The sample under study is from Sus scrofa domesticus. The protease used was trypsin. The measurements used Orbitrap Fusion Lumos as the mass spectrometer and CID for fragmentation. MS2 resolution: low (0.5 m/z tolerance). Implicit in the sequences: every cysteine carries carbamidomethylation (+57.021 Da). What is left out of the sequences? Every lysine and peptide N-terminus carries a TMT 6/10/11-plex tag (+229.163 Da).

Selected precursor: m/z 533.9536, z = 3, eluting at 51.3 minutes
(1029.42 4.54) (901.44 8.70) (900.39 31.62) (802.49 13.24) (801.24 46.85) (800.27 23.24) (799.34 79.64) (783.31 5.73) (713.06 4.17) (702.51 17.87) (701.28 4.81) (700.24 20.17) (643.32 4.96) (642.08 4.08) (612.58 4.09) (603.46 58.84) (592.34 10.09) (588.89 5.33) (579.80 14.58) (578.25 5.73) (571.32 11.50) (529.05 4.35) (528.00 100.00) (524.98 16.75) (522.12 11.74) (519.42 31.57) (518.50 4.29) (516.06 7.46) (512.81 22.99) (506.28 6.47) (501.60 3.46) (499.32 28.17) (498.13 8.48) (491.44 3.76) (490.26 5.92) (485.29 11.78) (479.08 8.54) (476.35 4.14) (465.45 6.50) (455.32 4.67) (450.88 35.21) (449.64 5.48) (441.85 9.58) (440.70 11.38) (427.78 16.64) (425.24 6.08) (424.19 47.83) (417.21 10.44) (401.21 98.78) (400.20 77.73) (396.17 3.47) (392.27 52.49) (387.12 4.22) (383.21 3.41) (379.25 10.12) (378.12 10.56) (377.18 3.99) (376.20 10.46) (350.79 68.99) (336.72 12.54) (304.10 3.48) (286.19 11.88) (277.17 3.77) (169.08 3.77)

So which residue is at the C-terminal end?
The residue is arginine (R).

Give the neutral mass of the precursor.
1598.839 Da, calculated as (m/z − 1.00728) × 3.

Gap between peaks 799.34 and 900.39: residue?
The step is 101.05; threonine (T) has residue mass 101.05 and matches it.

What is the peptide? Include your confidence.
GHFETPVWIER
Chance of being right: 0.99

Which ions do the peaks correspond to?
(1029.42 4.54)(y8) (901.44 8.70)(y7 isotope) (900.39 31.62)(y7) (802.49 13.24)(none) (801.24 46.85)(b5) (800.27 23.24)(y6 isotope) (799.34 79.64)(y6) (783.31 5.73)(b5-H2O) (713.06 4.17)(none) (702.51 17.87)(none) (701.28 4.81)(b4 isotope) (700.24 20.17)(b4) (643.32 4.96)(none) (642.08 4.08)(none) (612.58 4.09)(none) (603.46 58.84)(none) (592.34 10.09)(b8++) (588.89 5.33)(y9++) (579.80 14.58)(y9-H2O++) (578.25 5.73)(none) (571.32 11.50)(b3) (529.05 4.35)(none) (528.00 100.00)(prec-H2O+++) (524.98 16.75)(none) (522.12 11.74)(none) (519.42 31.57)(none) (518.50 4.29)(none) (516.06 7.46)(none) (512.81 22.99)(none) (506.28 6.47)(y8-H2O++) (501.60 3.46)(none) (499.32 28.17)(b7++) (498.13 8.48)(none) (491.44 3.76)(none) (490.26 5.92)(b7-H2O++) (485.29 11.78)(none) (479.08 8.54)(none) (476.35 4.14)(none) (465.45 6.50)(none) (455.32 4.67)(none) (450.88 35.21)(y7++) (449.64 5.48)(b6++) (441.85 9.58)(none) (440.70 11.38)(b6-H2O++) (427.78 16.64)(none) (425.24 6.08)(b2 isotope) (424.19 47.83)(b2) (417.21 10.44)(y3) (401.21 98.78)(b5++) (400.20 77.73)(y6++) (396.17 3.47)(a2) (392.27 52.49)(b5-H2O++) (387.12 4.22)(none) (383.21 3.41)(none) (379.25 10.12)(none) (378.12 10.56)(none) (377.18 3.99)(none) (376.20 10.46)(none) (350.79 68.99)(b4++) (336.72 12.54)(none) (304.10 3.48)(y2) (286.19 11.88)(b3++) (277.17 3.77)(none) (169.08 3.77)(none)

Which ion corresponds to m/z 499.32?
Peak m/z 499.32 -> b7++: the first 7 residues (GHFETPV), charge 2+.

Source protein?
Neutral alpha-glucosidase AB (GANAB, P79403), residues 881 to 891 (shared; other genes: 3).

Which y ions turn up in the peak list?
y2, y3, y6, y7, y8 and y9.

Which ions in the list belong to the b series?
b2, b3, b4, b5, b6, b7 and b8.